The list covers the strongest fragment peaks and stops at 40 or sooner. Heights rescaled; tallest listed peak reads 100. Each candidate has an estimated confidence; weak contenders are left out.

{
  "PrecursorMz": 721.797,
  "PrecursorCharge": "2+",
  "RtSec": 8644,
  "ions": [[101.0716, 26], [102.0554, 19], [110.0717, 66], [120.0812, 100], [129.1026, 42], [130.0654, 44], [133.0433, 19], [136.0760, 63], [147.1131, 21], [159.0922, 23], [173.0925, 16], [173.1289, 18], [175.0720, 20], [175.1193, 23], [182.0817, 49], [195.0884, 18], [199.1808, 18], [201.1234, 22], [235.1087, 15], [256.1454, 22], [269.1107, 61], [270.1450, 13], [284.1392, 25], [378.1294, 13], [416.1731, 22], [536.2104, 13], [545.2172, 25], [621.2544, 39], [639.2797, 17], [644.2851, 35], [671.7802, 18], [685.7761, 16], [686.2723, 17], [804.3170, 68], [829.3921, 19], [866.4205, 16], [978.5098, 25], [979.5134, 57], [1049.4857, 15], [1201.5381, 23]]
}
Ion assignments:
| m/z | ion |
|---|---|
| 102.0554 | Imm-E |
| 110.0717 | Imm-H |
| 120.0812 | Imm-F |
| 133.0433 | Imm-C(cam) |
| 136.0760 | Imm-Y |
| 159.0922 | Imm-W |
| 175.0720 | int SS |
| 182.0817 | y1 |
| 256.1454 | int PW-CO |
| 269.1107 | b2 |
| 284.1392 | int PW |
| 416.1731 | b3 |
| 545.2172 | b4 |
| 639.2797 | y5 |
| 644.2851 | b5 |
| 804.3170 | b6 |
Top candidate: MHFEVC[Carbamidomethyl]PWSSY
Posterior probability: 99%
Alternative assignments: none
Mods: carbamidomethylation on C6
Theoretical neutral mass: 1441.5795 Da
Bonds covered: 6 of 10
Measured neutral mass: 1441.579 Da
Specificity: one end was not made by the enzyme

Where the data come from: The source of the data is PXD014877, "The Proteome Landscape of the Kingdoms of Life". The sample: organism: Gallus gallus; fraction: high-pH fraction 7. Enzyme: trypsin. Spectra were acquired by HCD fragmentation; the instrument was Q Exactive.